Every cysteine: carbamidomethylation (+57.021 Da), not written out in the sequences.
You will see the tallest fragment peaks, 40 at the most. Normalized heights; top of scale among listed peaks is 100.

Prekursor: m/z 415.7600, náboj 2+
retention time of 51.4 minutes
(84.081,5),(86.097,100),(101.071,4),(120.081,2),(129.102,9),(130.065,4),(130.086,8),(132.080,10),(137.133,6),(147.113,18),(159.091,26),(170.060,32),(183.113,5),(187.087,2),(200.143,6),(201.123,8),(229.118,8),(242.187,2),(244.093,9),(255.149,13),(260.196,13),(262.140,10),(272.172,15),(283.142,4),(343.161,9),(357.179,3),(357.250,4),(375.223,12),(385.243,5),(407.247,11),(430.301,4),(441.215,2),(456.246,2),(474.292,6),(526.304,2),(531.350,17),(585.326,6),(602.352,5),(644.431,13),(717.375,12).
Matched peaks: 84.081 Imm-K-NH3, 86.097 Imm-L/I, 129.102 y1-H2O, 130.086 y1-NH3, 147.113 y1, 159.091 Imm-W, 242.187 y2-H2O, 260.196 y2, 272.172 a2, 385.243 int LTGI, 407.247 parent-NH3++, 430.301 y4, 531.350 y5, 644.431 y6
Rank 1: WLTGIIK
Reliability: 99%
Precursor error: -0.9 ppm
Backbone bonds with an ion: 5 of 6
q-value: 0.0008
Organism: Sordaria macrospora
Measured neutral mass: 829.505 Da
Order taken from the database: G4-I5

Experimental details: The sample comes from Sordaria macrospora. Digested with trypsin.